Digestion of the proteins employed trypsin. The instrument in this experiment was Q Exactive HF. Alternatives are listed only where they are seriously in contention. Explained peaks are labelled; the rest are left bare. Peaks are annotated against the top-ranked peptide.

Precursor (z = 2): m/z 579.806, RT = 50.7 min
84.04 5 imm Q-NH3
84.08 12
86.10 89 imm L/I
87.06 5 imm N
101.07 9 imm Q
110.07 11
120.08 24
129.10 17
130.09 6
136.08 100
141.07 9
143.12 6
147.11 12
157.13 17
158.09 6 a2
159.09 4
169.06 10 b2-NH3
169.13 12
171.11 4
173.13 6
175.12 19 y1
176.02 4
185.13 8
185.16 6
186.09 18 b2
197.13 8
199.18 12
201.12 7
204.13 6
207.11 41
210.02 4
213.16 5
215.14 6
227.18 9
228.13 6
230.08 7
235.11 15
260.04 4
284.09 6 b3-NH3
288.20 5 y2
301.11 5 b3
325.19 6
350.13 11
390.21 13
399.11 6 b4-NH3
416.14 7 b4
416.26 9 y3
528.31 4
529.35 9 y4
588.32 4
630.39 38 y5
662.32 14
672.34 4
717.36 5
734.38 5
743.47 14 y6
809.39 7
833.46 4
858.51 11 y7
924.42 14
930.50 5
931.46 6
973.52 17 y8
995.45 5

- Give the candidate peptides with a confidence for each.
  ANDDITLQLR (confidence 90%)

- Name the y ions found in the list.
  y1, y2, y3, y4, y5, y6, y7 and y8.

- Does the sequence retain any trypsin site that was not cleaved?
  No missed cleavages.

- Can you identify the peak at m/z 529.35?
  m/z 529.35: y4, the last 4 residues (LQLR), charge 1+.